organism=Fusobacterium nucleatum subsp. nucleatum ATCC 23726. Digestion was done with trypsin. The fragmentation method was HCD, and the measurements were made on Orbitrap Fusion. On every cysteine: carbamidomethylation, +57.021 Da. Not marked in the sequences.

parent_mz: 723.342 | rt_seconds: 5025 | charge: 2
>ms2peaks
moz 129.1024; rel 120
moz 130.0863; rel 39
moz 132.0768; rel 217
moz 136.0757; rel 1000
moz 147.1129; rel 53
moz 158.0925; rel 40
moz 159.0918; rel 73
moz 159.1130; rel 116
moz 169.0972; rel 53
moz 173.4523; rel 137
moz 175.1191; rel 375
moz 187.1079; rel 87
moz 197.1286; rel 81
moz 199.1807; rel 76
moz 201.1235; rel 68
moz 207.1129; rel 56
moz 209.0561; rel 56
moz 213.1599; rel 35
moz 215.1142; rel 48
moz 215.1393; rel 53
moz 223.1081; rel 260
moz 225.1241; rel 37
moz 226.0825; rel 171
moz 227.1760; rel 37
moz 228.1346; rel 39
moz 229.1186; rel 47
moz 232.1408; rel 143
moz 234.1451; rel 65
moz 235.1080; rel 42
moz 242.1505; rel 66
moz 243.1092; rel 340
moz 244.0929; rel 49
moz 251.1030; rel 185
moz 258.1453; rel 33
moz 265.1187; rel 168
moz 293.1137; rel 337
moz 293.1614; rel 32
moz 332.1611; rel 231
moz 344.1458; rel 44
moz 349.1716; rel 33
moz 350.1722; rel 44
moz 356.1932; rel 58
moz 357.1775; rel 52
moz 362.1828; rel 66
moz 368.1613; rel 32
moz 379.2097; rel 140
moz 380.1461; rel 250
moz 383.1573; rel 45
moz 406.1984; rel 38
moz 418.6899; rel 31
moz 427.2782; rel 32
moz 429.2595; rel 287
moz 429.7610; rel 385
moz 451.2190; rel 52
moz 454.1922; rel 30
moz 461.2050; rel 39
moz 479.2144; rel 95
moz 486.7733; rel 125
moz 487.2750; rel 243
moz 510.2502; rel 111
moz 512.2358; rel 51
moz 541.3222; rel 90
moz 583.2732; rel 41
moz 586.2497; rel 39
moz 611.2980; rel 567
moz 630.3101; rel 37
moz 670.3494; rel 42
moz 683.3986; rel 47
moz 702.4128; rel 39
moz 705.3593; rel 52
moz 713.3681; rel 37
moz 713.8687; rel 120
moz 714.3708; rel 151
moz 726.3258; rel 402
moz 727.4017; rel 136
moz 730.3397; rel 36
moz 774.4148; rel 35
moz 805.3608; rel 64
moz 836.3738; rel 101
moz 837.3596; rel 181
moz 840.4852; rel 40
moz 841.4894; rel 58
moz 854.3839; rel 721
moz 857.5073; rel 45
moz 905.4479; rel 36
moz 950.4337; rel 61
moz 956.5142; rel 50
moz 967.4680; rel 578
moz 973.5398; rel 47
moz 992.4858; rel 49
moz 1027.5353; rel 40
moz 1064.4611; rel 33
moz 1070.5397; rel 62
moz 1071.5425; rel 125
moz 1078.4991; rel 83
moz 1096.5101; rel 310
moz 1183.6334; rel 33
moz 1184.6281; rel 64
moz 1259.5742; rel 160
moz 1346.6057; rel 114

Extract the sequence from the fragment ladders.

For precursor m/z 723.342 and charge 2+: neutral mass 1444.669 Da.

y ions in order from the C-terminus, measured from water plus a proton (19.018):
y1 175.1191: +156.1013 = R
y2 232.1408: +57.0217 = G
y3 379.2097: +147.0689 = F
y4 510.2502: +131.0405 = M
y5 611.2980: +101.0478 = T
y6 726.3258: +115.0278 = D
y7 854.3839: +128.0581 = Q
y8 967.4680: +113.0841 = L/I
y9 1096.5101: +129.0421 = E
y10 1259.5742: +163.0641 = Y
y11 1346.6057: +87.0315 = S
Gap from the last y ion to MH+: 99.07 = V

b ladder as read from the N-terminus, with a proton (1.007) as the base:
b2 187.1079: +186.1006 = a gap that fits S + V (order open)
b3 350.1722: +163.0643 = Y
b4 479.2144: +129.0422 = E

It matches VSYEIQDTMFGR, which is 1444.666 Da by calculation. The mass differences alone cannot distinguish L from I.

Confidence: high, 99%
Ions assigned: 136.0757 [Imm-Y] | 854.3839 [y7+] | 967.4680 [y8+] | 611.2980 [y5+] | 726.3258 [y6+] | 175.1191 [y1+] | 293.1137 [internal YE] | 1096.5101 [y9+] | 223.1081 [internal SY-CO] | 380.1461 [internal SYE] | 332.1611 [b3-H2O+] | 251.1030 [internal SY] | 837.3596 [y7-NH3+] | 265.1187 [internal YE-CO] | 1259.5742 [y10+] | 232.1408 [y2+] | 379.2097 [y3+] | 159.1130 [a2+] | 1346.6057 [y11+] | 510.2502 [y4+] | 836.3738 [y7-H2O+] | 479.2144 [b4+] | 187.1079 [b2+] | 1078.4991 [y9-H2O+] | 242.1505 [internal IQ] | 362.1828 [y3-NH3+] | 950.4337 [y8-NH3+] | 169.0972 [b2-H2O+] | 357.1775 [internal IQD] | 451.2190 [a4+] | 244.0929 [internal QD] | 215.1142 [y2-NH3+] | 350.1722 [b3+] | 158.0925 [y1-NH3+] | 461.2050 [b4-H2O+] | 406.1984 [internal YEI] | 418.6899 [y7-H2O++]